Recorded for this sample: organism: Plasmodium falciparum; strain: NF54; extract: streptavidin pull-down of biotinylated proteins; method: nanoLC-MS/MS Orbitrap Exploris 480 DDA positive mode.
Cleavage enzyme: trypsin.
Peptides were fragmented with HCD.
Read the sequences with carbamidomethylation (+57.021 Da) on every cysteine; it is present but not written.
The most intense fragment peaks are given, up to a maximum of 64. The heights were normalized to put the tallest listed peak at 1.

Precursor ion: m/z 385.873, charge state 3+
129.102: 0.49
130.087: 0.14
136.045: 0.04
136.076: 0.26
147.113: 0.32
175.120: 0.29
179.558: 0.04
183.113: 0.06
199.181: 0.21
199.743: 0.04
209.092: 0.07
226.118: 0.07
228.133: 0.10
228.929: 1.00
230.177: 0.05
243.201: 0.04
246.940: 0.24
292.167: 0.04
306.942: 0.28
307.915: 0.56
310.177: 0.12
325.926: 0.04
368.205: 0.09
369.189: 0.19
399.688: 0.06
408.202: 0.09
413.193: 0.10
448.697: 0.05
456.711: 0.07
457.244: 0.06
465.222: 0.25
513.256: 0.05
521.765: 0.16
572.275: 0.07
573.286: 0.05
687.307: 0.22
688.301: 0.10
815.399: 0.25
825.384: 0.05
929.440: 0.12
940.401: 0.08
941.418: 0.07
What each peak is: 147.11 (y1 +K), 310.18 (y2 +Y), 457.24 (y3 +F), 572.28 (y4 +D), 687.31 (y5 +D), 815.40 (y6 +K), 408.20 (y6²⁺), 929.44 (y7 +N), 465.22 (y7²⁺), 521.77 (y8²⁺ +L), 129.10 (y1-H2O), 130.09 (y1-NH3), 292.17 (y2-H2O), 399.69 (y6-NH3²⁺), 456.71 (y7-NH3²⁺), 513.26 (y8-NH3²⁺), 199.18 (a2), 136.08 (imm Y)
Suggested sequence: ILNKDDFYK
Confidence: high
Theoretical neutral mass: 1154.5972 Da; Share of listed intensity explained: 45%; Bond coverage: 8 of 8; Measured neutral mass: 1154.597 Da